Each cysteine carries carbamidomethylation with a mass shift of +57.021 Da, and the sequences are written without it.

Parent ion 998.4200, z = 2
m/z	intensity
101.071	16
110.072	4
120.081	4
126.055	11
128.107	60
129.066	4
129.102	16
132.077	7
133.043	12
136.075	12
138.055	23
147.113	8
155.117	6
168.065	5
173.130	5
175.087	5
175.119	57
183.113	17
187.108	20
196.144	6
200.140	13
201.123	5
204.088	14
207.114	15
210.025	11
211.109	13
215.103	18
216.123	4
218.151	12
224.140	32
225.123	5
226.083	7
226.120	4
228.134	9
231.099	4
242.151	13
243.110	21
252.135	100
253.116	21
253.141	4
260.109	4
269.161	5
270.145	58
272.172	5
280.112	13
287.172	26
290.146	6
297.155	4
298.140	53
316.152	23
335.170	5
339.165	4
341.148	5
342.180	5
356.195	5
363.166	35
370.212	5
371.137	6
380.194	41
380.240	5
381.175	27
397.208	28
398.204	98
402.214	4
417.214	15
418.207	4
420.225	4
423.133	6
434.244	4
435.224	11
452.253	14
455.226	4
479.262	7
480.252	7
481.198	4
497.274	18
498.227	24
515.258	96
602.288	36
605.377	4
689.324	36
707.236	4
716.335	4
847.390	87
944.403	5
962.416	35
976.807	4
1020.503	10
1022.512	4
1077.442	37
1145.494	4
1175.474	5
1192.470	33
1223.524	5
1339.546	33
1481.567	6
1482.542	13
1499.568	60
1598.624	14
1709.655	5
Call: [Acetyl]-LNQVCFDDDGTSSPQDR (99%)
Modifications: acetylation on the N-terminus
Calculated mass: 1994.8276 Da
Mass error: -1.1 ppm
Intensity explained: 65%
Backbone bonds with an ion: 14 of 16
Observed mass: 1994.825 Da
Residues whose order the peaks leave open: L1-N2, G10-T11
Explained peaks:
101.071 imm Q
120.081 imm F
128.107 a(1)
133.043 imm C(cam)
175.119 y(1)
200.140 internal QV-CO
226.120 internal PQ
228.134 internal QV
242.151 a(2)
243.110 internal NQ
252.135 b(2)-H2O
253.116 b(2)-NH3
260.109 internal VC
270.145 b(2)
290.146 y(2)
341.148 internal PQD
342.180 internal NQV
370.212 a(3)
380.194 b(3)-H2O
381.175 b(3)-NH3
398.204 b(3)
418.207 y(3)
423.133 internal CFD
479.262 b(4)-H2O
480.252 b(4)-NH3
497.274 b(4)
498.227 y(4)-NH3
515.258 y(4)
602.288 y(5)
689.324 y(6)
847.390 y(8)
944.403 y(9)-H2O
962.416 y(9)
1077.442 y(10)
1192.470 y(11)
1339.546 y(12)
1481.567 b(13)
1482.542 y(13)-NH3
1499.568 y(13)
1598.624 y(14)
1709.655 y(15)-NH3

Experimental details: Origin (species): Homo sapiens. The sample: material: ejaculated spermatozoa. Enzymatic digestion was performed using trypsin. For these spectra the fragmentation method was HCD.